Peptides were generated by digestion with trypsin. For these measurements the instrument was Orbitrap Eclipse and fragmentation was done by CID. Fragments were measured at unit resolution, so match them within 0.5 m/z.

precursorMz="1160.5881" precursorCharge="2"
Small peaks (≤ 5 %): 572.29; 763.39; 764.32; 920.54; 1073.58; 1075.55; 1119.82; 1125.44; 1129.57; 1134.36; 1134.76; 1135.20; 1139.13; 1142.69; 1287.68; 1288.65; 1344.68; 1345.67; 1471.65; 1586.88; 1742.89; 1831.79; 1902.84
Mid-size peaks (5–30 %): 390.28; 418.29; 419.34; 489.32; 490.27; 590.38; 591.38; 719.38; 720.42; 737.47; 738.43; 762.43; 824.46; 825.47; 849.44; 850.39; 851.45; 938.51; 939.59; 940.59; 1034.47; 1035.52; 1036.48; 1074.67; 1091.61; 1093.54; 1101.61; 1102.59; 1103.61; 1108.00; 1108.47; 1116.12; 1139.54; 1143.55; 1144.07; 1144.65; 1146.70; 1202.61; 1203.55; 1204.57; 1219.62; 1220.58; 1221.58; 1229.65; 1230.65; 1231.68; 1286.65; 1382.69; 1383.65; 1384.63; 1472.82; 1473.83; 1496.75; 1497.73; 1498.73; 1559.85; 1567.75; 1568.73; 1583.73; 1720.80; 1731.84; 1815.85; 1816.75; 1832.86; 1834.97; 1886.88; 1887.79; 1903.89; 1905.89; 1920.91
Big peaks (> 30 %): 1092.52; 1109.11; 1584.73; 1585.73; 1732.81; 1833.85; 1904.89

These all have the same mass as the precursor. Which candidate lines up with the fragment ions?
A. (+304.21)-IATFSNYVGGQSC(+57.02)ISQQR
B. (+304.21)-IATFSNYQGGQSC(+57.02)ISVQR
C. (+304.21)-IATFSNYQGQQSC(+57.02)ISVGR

Best fit: B

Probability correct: 99%
Fragment ions: {"762.43": "y6", "849.44": "y7", "1034.47": "y9", "1091.61": "y10", "1219.62": "y11", "1382.69": "y12", "1496.75": "y13", "1583.73": "y14", "1902.84": "y17", "418.29": "b1", "590.38": "b3", "737.47": "b4", "824.46": "b5", "938.51": "b6", "1101.61": "b7", "1229.65": "b8", "1286.65": "b9", "1471.65": "b11", "1202.61": "y11-NH3", "572.29": "b3-H2O", "719.38": "b4-H2O", "720.42": "b4-NH3", "920.54": "b6-H2O", "390.28": "a1", "489.32": "y4 or b2", "419.34": "b1 iso1", "850.39": "y7 iso1", "1287.68": "b9 iso1"}